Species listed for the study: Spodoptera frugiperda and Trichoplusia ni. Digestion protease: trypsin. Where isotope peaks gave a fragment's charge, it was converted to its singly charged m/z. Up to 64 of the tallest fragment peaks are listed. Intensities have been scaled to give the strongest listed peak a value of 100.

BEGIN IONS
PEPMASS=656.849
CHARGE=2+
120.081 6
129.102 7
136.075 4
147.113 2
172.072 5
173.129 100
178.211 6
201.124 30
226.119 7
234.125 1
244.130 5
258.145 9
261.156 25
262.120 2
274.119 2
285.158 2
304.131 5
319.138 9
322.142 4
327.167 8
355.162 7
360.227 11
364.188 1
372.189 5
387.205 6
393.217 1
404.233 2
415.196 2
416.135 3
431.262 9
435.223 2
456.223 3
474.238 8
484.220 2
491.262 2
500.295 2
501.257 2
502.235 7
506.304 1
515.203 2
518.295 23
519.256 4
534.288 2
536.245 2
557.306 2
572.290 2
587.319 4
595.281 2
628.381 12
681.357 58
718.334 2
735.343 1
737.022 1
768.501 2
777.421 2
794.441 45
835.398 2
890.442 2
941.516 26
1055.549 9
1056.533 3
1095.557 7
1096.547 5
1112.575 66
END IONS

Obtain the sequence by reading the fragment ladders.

For precursor m/z 656.849 and charge 2+: neutral mass 1311.683 Da.

y series, read from the C-terminus, beginning at water plus a proton (19.018):
y1 147.113: +128.095 = K
y2 261.156: +114.043 = N
y3 360.227: +99.071 = V
y4 431.262: +71.035 = A
y5 518.295: +87.033 = S
y6 681.357: +163.062 = Y
y7 794.441: +113.084 = L/I
y8 941.516: +147.075 = F
y9 1055.549: +114.033 = N
y10 1112.575: +57.026 = G
From the final y ion to the full peptide (MH+): 200.12 = a gap that could be L/I + S, or T + V

Here is the b series, read from the N-terminus and starting from a proton (1.007):
b2 201.124: +200.117 = a gap that could be L/I + S, or T + V
b3 258.145: +57.021 = G
b4 372.189: +114.044 = N
b5 519.256: +147.067 = F

Result: {200.117}GNFLYSAVNK, incomplete where a mass is shown. Each L may be isoleucine.

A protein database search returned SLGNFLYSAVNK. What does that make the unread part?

Gap 200.117 -> SL (200.116)
Whole peptide: calculated 1311.682 Da, measured 1311.683.

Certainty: high, 99%
Annotated peaks: y1 (147.113) | y2 (261.156) | y3 (360.227) | y4 (431.262) | y5 (518.295) | y6 (681.357) | y7 (794.441) | y8 (941.516) | y9 (1055.549) | y10 (1112.575) | b2 (201.124) | b3 (258.145) | b4 (372.189) | b5 (519.256) | y1-H2O (129.102) | y2-NH3 (244.130) | y7-NH3 (777.421) | y10-NH3 (1095.557) | b4-NH3 (355.162) | b5-NH3 (502.235) | a2 (173.129) | a5 (491.262) | internal GN (172.072) | internal NF-CO (234.125) | internal NF (262.120) | internal LGN (285.158) | internal YSA-H2O (304.131) | internal GNF (319.138) | internal YSA (322.142) | internal LYS (364.188) | internal LYSA (435.223) | imm. F (120.081) | imm. Y (136.075)